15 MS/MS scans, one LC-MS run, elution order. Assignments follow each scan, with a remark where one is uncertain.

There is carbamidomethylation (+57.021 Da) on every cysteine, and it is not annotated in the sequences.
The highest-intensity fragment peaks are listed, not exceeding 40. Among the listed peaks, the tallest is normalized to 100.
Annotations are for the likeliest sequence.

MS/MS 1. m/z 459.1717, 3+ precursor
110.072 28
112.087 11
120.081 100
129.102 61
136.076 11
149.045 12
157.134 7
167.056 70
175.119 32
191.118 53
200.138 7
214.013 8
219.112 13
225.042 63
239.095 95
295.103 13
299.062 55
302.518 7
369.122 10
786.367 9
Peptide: no reliable match

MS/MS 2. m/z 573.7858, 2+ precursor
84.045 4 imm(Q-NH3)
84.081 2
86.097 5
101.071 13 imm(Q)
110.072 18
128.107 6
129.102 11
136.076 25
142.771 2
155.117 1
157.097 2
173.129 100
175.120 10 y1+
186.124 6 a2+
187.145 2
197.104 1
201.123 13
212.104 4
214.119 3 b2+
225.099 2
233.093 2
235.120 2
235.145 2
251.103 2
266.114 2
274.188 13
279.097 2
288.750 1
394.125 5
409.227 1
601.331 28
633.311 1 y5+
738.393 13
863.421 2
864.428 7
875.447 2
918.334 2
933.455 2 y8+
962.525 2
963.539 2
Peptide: NVATQWSNAR, doubtful, 30%

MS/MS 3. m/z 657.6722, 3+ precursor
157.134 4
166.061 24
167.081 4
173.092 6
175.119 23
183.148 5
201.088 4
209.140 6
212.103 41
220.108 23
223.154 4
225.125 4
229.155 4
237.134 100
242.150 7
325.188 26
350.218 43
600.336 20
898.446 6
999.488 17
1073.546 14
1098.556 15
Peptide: unassigned

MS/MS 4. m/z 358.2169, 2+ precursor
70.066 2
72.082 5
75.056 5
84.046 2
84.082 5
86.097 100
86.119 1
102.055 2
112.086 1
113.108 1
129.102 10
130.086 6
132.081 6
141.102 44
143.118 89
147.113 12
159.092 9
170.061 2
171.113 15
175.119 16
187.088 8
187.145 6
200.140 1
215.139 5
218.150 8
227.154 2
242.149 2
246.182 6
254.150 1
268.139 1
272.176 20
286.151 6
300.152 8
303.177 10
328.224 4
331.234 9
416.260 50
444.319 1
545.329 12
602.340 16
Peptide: no reliable match

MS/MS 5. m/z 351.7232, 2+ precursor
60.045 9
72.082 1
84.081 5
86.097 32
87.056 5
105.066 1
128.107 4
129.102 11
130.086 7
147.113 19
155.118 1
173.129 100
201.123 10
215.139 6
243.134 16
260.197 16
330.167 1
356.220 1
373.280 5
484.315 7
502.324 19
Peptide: no confident match

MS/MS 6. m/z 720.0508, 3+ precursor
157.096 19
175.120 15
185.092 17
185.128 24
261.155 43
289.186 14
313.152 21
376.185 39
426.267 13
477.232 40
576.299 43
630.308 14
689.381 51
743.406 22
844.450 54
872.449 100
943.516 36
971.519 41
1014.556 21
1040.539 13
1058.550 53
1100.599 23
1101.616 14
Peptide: none found

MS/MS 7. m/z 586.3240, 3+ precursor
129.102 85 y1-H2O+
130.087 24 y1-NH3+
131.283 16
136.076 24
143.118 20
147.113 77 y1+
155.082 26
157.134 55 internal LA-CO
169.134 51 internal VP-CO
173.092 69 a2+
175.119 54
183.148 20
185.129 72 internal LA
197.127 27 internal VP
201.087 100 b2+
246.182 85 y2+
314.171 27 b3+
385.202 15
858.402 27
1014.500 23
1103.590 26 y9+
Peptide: AELALGVPFRVENDVK, fairly confident, 90%

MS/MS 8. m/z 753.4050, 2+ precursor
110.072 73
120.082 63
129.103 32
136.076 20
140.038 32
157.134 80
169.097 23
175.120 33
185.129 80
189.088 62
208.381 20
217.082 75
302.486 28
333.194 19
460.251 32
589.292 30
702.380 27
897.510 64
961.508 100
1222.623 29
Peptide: none found

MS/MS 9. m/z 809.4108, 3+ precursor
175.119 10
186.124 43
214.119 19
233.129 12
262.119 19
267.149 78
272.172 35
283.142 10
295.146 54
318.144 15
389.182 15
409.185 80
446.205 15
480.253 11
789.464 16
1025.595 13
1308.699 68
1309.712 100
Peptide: no peptide assigned

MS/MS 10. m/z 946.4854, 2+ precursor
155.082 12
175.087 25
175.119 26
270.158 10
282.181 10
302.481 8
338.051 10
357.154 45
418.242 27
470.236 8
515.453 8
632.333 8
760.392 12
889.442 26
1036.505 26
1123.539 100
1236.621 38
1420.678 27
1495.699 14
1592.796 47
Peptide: unidentified

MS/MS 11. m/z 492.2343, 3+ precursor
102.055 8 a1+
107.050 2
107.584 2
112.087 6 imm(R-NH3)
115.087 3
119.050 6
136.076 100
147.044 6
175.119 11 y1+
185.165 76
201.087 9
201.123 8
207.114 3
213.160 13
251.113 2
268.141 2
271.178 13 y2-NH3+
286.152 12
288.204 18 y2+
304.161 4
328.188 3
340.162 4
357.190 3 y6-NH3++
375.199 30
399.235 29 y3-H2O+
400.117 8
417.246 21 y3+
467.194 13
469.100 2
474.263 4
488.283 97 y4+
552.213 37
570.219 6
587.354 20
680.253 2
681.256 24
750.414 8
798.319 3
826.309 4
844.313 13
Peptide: [+42.0106]-SIEEEDELAELR, leaning, 70%

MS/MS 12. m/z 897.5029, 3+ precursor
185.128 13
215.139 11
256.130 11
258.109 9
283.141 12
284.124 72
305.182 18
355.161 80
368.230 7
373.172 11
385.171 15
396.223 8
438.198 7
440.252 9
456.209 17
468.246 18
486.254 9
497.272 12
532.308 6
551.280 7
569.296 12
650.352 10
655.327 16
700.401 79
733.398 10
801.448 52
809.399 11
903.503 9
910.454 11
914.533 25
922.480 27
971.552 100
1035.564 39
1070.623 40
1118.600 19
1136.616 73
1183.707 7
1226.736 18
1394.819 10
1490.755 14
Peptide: no reliable match

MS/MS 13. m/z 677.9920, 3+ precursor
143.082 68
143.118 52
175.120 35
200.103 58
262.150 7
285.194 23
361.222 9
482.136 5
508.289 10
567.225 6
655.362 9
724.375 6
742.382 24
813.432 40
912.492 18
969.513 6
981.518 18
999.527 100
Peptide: unknown

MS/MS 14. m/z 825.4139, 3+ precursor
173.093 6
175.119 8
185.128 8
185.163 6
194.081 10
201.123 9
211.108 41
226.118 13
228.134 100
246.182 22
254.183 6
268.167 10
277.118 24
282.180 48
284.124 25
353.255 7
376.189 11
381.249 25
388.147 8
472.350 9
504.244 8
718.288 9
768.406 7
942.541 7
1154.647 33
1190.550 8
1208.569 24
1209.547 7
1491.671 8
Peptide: no peptide assigned

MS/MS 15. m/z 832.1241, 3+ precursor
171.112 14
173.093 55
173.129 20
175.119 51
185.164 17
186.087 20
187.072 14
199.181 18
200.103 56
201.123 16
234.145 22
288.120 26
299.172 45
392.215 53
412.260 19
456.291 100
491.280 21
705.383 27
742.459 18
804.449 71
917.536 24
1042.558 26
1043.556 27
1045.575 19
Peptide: none found

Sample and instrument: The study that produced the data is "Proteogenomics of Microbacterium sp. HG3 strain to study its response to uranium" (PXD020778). In terms of species, the sample is from Microbacterium sp. Sample conditions: strain: HG3. Protease used: trypsin. The data come from Q Exactive HF.